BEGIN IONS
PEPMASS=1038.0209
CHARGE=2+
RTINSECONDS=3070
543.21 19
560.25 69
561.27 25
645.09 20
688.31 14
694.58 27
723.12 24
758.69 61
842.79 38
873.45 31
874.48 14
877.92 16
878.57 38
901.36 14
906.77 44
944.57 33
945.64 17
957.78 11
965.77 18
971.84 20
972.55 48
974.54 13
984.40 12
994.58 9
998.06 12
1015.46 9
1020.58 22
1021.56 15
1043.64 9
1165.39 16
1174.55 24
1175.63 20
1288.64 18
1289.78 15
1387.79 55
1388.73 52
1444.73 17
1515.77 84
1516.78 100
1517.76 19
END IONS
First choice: (tmtpro)-SGSHTVAVMNVGAPAAGMN
Reliability: 99%
Molecular formula: C80[13C]7H144N24[15N]2O28S2
Monoisotopic mass: 2074.0260 Da
Bond coverage: 9 of 18
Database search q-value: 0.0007
Protein: ATP-dependent 6-phosphofructokinase, muscle type (PFKM, P08237)
Protein positions: 398-416
Neutral mass: 2074.027 Da
Stretches of unproven order: S1-V6, P14-A16, G17-N19
Peak assignments: [(560.25, "y6"), (688.31, "y8"), (901.36, "y10"), (873.45, "b6"), (944.57, "b7"), (1043.64, "b8"), (1174.55, "b9"), (1288.64, "b10"), (1387.79, "b11"), (694.58, "b11 2+"), (1444.73, "b12"), (1515.77, "b13"), (877.92, "b16 2+"), (543.21, "y6-NH3"), (1015.46, "y11-NH3"), (842.79, "y18 2+ or b15 2+"), (561.27, "y6 13C"), (874.48, "b6 13C"), (945.64, "b7 13C"), (1175.63, "b9 13C"), (1289.78, "b10 13C"), (1388.73, "b11 13C")]

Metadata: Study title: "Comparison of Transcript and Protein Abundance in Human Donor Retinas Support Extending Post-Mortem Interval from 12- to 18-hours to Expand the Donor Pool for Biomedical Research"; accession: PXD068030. Material from Homo sapiens was analysed. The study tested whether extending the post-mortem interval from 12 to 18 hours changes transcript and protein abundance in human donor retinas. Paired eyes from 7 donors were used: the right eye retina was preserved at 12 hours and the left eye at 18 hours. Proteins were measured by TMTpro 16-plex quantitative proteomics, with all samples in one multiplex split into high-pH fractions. Sample details: material: retina (macular punch inferior to fovea); mixed in multiplex: post-mortem interval 12 h and 18 h, 7 donors; fraction: high pH fraction 24% acetonitrile. Protein cleavage by trypsin. MS2 spectra: CID, acquired on Orbitrap Eclipse. MS2 resolution: low (0.5 m/z tolerance).